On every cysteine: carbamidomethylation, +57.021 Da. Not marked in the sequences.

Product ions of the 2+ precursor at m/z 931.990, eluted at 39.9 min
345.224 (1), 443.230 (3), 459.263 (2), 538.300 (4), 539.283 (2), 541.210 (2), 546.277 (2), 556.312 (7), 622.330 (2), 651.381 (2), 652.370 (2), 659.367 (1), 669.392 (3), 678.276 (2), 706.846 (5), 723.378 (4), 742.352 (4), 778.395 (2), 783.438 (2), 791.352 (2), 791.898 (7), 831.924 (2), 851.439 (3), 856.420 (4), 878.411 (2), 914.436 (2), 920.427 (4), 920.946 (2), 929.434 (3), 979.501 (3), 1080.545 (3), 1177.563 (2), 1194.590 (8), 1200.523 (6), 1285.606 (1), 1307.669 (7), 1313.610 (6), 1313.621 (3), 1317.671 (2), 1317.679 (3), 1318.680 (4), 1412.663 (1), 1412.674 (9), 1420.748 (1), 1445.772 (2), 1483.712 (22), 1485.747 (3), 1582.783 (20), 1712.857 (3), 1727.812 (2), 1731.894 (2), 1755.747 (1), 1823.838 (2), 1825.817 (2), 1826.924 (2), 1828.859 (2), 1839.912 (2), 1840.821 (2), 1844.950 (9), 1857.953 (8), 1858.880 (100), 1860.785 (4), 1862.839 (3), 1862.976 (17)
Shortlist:
1. SLGANIINTQQTYNGLR (firm)
Elemental formula: C79H131N25O27
Calculated monoisotopic mass: 1861.9646 Da
Bond coverage: 11 of 16
Observed mass: 1861.965 Da
Order not fixed by the main ion series: S1-L2, G3-N5, G15-R17
Peaks accounted for:
ion	m/z
y3	345.22
b5	443.23
y4	459.26
b6-18	538.30
b6-17	539.28
b6	556.31
y5	622.33
b7-18	651.38
b7-17	652.37
b7	669.39
y6	723.38
b8	783.44
y15(2+)	831.92
y7	851.44
y8	979.50
y9	1080.55
y10-17	1177.56
y10	1194.59
y11	1307.67
y12	1420.75
p	1862.98

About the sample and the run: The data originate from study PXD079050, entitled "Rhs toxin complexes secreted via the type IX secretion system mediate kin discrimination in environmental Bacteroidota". Sample from Chryseobacterium nematophagum. Sample details: material: culture supernatant (secreted proteins); genotype: wild type; time: overnight culture; extract: TCA precipitation. The protease used was trypsin. Recorded on timsTOF HT.